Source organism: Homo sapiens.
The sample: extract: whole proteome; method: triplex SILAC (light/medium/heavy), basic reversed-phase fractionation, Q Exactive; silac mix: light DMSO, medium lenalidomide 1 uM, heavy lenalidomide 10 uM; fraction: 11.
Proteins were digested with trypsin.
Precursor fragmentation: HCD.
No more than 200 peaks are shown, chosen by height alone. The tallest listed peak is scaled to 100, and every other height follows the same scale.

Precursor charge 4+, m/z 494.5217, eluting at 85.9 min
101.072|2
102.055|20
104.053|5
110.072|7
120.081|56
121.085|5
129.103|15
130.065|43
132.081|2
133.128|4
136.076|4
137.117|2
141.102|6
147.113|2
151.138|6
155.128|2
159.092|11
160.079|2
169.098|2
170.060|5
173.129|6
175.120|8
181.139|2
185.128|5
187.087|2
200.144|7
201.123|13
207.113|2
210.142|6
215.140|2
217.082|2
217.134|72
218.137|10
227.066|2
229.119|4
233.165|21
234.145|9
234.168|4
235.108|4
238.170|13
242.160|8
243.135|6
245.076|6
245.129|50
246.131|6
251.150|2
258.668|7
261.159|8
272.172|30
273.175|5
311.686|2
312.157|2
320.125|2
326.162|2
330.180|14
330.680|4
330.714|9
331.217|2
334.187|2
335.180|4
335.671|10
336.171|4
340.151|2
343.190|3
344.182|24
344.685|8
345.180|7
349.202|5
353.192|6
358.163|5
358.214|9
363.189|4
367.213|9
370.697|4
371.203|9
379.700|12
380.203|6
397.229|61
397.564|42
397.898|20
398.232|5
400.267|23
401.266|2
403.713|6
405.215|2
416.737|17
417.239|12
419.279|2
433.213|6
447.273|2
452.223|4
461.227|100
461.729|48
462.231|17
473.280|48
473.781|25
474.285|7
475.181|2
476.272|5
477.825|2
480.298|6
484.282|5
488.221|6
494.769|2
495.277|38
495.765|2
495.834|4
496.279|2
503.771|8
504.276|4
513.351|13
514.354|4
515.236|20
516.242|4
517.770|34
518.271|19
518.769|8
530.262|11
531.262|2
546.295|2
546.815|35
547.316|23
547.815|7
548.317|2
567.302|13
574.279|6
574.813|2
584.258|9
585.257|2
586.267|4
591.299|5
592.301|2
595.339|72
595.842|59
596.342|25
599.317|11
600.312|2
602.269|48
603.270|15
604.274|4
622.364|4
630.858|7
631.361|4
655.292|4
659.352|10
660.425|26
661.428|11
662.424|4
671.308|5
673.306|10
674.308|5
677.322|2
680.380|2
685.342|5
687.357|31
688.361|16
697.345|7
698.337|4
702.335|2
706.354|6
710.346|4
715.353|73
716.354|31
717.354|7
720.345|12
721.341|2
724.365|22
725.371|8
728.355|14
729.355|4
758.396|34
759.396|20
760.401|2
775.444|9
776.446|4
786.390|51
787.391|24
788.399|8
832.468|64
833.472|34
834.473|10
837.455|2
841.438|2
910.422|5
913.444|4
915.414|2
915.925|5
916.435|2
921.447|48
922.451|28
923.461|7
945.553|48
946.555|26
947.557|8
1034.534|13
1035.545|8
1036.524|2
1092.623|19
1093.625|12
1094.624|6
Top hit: WRGDSLAPFLGDFLKPR (firm, 99%)
Modified residues: none | Molecular formula: C93H139N25O23 | Calculated monoisotopic mass: 1974.0476 Da | Mass error: +5.1 ppm | Matched intensity: 61% | Cleavages seen: 14 of 16 | Protein match: Small RNA 2'-O-methyltransferase (HENMT1, Q5T8I9) | Position in protein: 86-102 | Organism: Homo sapiens
Fragment ions: 120.081 is immonium F, 121.085 is immonium F isotope, 141.102 is AP-CO internal, 159.092 is immonium W, 169.098 is AP internal, 173.129 is SL-CO internal, 175.120 is y(1)+, 185.128 is LA internal, 201.123 is SL internal, 217.134 is PF-CO internal, 218.137 is PF-CO internal isotope, 233.165 is FL-CO internal, 234.168 is FL-CO internal isotope, 245.129 is PF internal, 246.131 is PF internal isotope, 261.159 is FL internal, 272.172 is y(2)+, 273.175 is y(2)+ isotope, 320.125 is GDF internal, 326.162 is b(2)-NH3+, 330.714 is y(5)++, 331.217 is y(5)++ isotope, 343.190 is b(2)+, 358.214 is PFL internal, 397.229 is y(10)+++, 397.564 is y(10)+++ isotope, 397.898 is y(10)+++ 2nd isotope, 398.232 is y(10)+++ 3rd isotope, 400.267 is y(3)+, 401.266 is y(3)+ isotope, 416.737 is y(7)++, 417.239 is y(7)++ isotope, 473.280 is y(8)++, 473.781 is y(8)++ isotope, 474.285 is y(8)++ 2nd isotope, 513.351 is y(4)+, 514.354 is y(4)+ isotope, 515.236 is b(4)+, 516.242 is b(4)+ isotope, 530.262 is PFLGD internal, 531.262 is PFLGD internal isotope, 546.815 is y(9)++, 547.316 is y(9)++ isotope, 547.815 is y(9)++ 2nd isotope, 548.317 is y(9)++ 3rd isotope, 584.258 is b(5)-H2O+, 585.257 is b(5)-H2O+ isotope, 595.339 is y(10)++, 595.842 is y(10)++ isotope, 596.342 is y(10)++ 2nd isotope, 602.269 is b(5)+, 603.270 is b(5)+ isotope, 604.274 is b(5)+ 2nd isotope, 630.858 is y(11)++, 631.361 is y(11)++ isotope, 660.425 is y(5)+, 661.428 is y(5)+ isotope, 687.357 is a(6)+, 688.361 is a(6)+ isotope, 697.345 is b(6)-H2O+, 715.353 is b(6)+, 716.354 is b(6)+ isotope, 717.354 is b(6)+ 2nd isotope, 758.396 is a(7)+, 759.396 is a(7)+ isotope, 760.401 is a(7)+ 2nd isotope, 775.444 is y(6)+, 776.446 is y(6)+ isotope, 786.390 is b(7)+, 787.391 is b(7)+ isotope, 788.399 is b(7)+ 2nd isotope, 832.468 is y(7)+, 833.472 is y(7)+ isotope, 834.473 is y(7)+ 2nd isotope, 945.553 is y(8)+, 946.555 is y(8)+ isotope, 947.557 is y(8)+ 2nd isotope, 1092.623 is y(9)+, 1093.625 is y(9)+ isotope, 1094.624 is y(9)+ 2nd isotope